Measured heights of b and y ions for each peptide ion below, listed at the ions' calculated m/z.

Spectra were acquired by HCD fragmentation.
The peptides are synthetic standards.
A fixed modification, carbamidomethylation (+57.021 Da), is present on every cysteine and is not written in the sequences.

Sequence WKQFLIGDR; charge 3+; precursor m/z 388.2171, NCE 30
158.09 8 b2(2+)
175.12 41 y1
222.12 2 b3(2+)
290.15 4 y2
315.18 8 b2
347.17 100 y3
443.24 13 b3
460.25 93 y4
573.34 4 y5
590.31 13 b4
703.39 7 b5
720.40 9 y6

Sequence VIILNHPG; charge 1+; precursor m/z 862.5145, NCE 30
173.09 16 y2
213.16 28 b2
310.15 45 y3
326.24 50 b3
424.19 22 y4
439.33 19 b4
537.28 12 y5
553.37 23 b5
650.36 14 y6
690.43 100 b6
787.48 5 b7

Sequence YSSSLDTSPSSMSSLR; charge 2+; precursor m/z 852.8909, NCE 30
175.12 9 y1
251.10 15 b2
375.24 3 y3
432.72 2 y8(2+)
462.27 6 y4
538.25 3 b5
593.31 7 y5
653.28 6 b6
680.34 2 y6
767.37 3 y7
864.42 100 y8
951.46 39 y9
1052.50 40 y10
1167.53 53 y11
1280.62 11 y12
1367.65 6 y13
1454.68 3 y14

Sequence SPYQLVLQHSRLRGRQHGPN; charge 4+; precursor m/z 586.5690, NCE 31
133.06 7 y1
185.09 22 b2
348.16 8 b3
472.26 1 y12(3+)
476.21 7 b4
514.94 3 y13(3+)
552.64 12 y14(3+)
585.66 38 y15(3+)
589.30 3 b5
623.35 80 y16(3+)
655.35 3 b11(2+)
666.04 92 y17(3+)
707.88 2 y12(2+)
720.39 100 y18(3+)
752.75 8 y19(3+)

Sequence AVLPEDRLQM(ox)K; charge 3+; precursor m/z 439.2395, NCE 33
147.11 13 y1
171.11 45 b2
284.20 3 b3
294.15 10 y2
346.20 1 y5(2+)
403.71 8 y6(2+)
468.23 8 y7(2+)
516.76 100 y8(2+)
535.29 1 y4
573.30 14 y9(2+)
691.39 4 y5
806.42 9 y6
935.46 13 y7
1032.51 9 y8

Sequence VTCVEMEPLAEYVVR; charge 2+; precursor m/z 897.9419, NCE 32
175.12 11 y1
201.12 7 b2
274.19 4 y2
361.15 21 b3
373.26 4 y3
460.22 5 b4
536.32 11 y4
589.27 6 b5
665.36 5 y5
720.31 2 b6
736.40 7 y6
849.48 3 y7
946.54 100 y8
1075.58 30 y9
1206.62 34 y10
1335.66 38 y11
1434.73 13 y12
1594.76 3 y13

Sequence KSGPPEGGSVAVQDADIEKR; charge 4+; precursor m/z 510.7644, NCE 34
175.12 46 y1
216.13 9 b2
234.13 10 b5(2+)
273.16 28 b3
298.66 6 b6(2+)
303.21 48 y2
327.17 10 b7(2+)
330.69 5 y5(2+)
358.52 5 y9(3+)
366.21 10 y6(2+)
370.21 96 b4
399.19 9 b9(2+)
415.23 2 y11(3+)
423.72 20 y7(2+)
432.26 27 y3
467.26 11 b5
484.25 5 b11(2+)
487.75 74 y8(2+)
537.28 68 y9(2+)
545.34 46 y4
572.80 100 y10(2+)
596.30 26 b6
622.34 16 y11(2+)
653.33 12 b7
660.37 32 y5
665.85 5 y12(2+)
694.36 7 y13(2+)
710.35 20 b8
722.87 16 y14(2+)
731.40 48 y6
787.39 5 y15(2+)
797.38 44 b9
846.43 86 y7
896.45 12 b10
956.47 6 y19(2+)
967.48 6 b11
974.49 58 y8
1073.56 19 y9
1144.60 15 y10

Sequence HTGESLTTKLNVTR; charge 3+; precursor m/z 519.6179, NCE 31
175.12 30 y1
239.11 27 b2
276.17 5 y2
365.73 18 y6(2+)
375.24 6 y3
416.26 16 y7(2+)
466.78 14 y8(2+)
489.28 50 y4
512.21 18 b5
566.84 15 y10(2+)
602.36 100 y5
625.29 14 b6
641.34 4 b12(2+)
659.87 40 y12(2+)
710.39 61 y13(2+)
726.34 12 b7
730.46 34 y6
827.39 4 b8
831.50 33 y7
932.55 25 y8